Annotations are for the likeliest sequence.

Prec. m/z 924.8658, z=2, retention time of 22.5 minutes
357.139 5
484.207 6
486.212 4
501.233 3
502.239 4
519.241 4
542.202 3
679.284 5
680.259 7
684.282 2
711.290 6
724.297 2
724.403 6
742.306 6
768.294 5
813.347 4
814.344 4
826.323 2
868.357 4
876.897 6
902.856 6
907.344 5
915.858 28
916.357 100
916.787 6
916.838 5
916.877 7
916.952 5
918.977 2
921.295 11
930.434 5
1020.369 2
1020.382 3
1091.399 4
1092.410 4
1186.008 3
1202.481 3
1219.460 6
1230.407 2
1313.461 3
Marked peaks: y5 = 921.295 | y6 +V = 1020.369 | y7 +A = 1091.399 | y8 +Q = 1219.460 | y10^2 +VE = 724.297 | b5 = 501.233 | b5-17 = 484.207 | precursor-18^2 = 915.858 | precursor-17^2 = 916.357 | internal QAVY(+79.97) = 542.202 | y7 M+1 = 1092.410
Suggested sequence: QADSVEQAVY(+79.97)Y(+79.97)C(+57.02)KK (0.90)
Calculated monoisotopic mass: 1847.7202 Da
Explained intensity: 56%
Taxon: Homo sapiens

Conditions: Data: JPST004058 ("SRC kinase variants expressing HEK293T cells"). Taxonomy: Homo sapiens. Sample conditions: strain: HEK293T; material: cell lysate; extract: TiO2 phosphopeptide enrichment. Digestion protease: trypsin.